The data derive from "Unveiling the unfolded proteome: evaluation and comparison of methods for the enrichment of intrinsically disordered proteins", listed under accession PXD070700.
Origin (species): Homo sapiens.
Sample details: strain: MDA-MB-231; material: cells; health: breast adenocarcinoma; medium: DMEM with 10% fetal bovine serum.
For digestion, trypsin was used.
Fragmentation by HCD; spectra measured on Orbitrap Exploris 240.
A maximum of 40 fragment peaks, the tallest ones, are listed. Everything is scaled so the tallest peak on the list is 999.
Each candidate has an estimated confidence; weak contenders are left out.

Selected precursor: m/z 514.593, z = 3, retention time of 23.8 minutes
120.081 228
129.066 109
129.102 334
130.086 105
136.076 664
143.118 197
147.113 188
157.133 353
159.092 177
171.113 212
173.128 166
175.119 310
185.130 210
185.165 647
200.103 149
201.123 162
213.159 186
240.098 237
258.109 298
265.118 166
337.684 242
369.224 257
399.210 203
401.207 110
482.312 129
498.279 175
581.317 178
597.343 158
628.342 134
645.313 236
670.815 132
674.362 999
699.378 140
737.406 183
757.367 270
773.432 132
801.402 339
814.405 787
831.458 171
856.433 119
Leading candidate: LAQANGWGVM(ox)VSHR, 0.90
PTMs: oxidation on M10
Formula: C66H104N22O19S
Monoisotopic mass: 1540.7569 Da
Explained intensity: 26%
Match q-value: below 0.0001
Taxon: Homo sapiens
Fragment matches:
157.133: a(2)
159.092: imm W
175.119: y(1)
185.130: b(2)
399.210: y(3)
401.207: y(7) 2+
498.279: y(4)
581.317: y(5)-CH4SO
645.313: y(5)
670.815: y(12)-NH3 2+
737.406: y(7)-CH4SO
801.402: y(7)